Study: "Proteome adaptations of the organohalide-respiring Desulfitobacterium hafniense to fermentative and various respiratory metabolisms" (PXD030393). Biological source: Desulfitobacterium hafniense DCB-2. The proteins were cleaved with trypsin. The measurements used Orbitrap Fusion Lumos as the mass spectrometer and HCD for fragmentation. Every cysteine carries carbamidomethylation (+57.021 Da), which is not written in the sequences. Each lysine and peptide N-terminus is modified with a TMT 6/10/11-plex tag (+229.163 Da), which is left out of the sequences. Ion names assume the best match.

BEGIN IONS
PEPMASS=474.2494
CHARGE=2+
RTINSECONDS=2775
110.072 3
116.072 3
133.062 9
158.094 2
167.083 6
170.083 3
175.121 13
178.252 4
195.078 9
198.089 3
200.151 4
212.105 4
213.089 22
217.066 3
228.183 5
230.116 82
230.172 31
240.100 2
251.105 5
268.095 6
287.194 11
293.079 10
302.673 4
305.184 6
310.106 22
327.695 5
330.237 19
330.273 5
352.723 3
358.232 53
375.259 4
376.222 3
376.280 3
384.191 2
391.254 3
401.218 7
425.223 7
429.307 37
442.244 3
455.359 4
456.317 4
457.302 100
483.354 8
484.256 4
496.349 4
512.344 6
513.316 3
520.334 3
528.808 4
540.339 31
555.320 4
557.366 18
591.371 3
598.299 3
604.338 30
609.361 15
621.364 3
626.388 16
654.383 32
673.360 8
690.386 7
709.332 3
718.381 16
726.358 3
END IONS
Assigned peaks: {"133.062": "y1+", "230.116": "y2+", "287.194": "b1+", "358.232": "b2+", "457.302": "b3+", "604.338": "b4+", "718.381": "b5+", "212.105": "y2-H2O+", "213.089": "y2-NH3+", "540.339": "b4-CH4SO+", "654.383": "b5-CH4SO+", "330.237": "a2+", "429.307": "a3+", "690.386": "a5+", "230.172": "whole tag"}
Leading candidate: GAVM(+15.99)NPN [0.99]
Formula: C36[13C]4H67N10[15N]O13S
Calculated mass: 946.4745 Da
Precursor error: +10.3 ppm
Organism: Desulfitobacterium hafniense